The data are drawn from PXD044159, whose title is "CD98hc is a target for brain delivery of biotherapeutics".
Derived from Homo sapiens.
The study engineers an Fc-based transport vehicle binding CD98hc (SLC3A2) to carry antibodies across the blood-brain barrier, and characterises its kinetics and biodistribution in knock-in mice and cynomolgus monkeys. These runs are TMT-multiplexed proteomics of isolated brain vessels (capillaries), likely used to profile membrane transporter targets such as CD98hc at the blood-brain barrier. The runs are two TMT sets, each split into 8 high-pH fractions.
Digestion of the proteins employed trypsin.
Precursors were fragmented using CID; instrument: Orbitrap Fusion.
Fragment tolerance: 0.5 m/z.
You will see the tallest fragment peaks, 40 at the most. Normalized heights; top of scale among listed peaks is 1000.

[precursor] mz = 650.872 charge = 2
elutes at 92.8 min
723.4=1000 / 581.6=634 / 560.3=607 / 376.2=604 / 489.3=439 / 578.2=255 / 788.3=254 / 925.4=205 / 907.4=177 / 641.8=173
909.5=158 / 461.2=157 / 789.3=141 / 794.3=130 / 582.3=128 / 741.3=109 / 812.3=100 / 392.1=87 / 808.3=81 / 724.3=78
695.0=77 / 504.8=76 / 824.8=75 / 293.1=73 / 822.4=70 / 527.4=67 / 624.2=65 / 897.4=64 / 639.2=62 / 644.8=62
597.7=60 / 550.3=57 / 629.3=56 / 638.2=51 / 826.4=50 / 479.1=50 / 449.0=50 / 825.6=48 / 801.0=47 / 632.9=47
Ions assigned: {"y_1": 376.2, "y_2": 489.3, "y_3": 560.3, "y_4": 723.4, "y_5": 822.4, "y_6": 909.5, "y_7²⁺": 504.8, "b_2": 293.1, "b_3": 392.1, "b_4": 479.1, "b_5": 578.2, "b_6": 741.3, "b_7": 812.3, "b_8": 925.4, "b_4-H2O": 461.2, "b_7-H2O": 794.3, "b_8-H2O": 907.4, "a_5": 550.3, "a_8": 897.4, "precursor-H2O²⁺": 641.8, "y_4 isotope": 724.3}
First choice: YEVSVYALK[TMT6plex]
Conf.: very strong, 99%
Alternatives: -
Modified residues: a TMT 6/10/11-plex tag on K9; Elemental formula: C59[13C]4H98N11[15N]O17; Calculated monoisotopic mass: 1299.7277 Da; Cleavages seen: 7 of 8; Species: Homo sapiens; Observed mass: 1299.729 Da; Residues whose order the peaks leave open: Y1-E2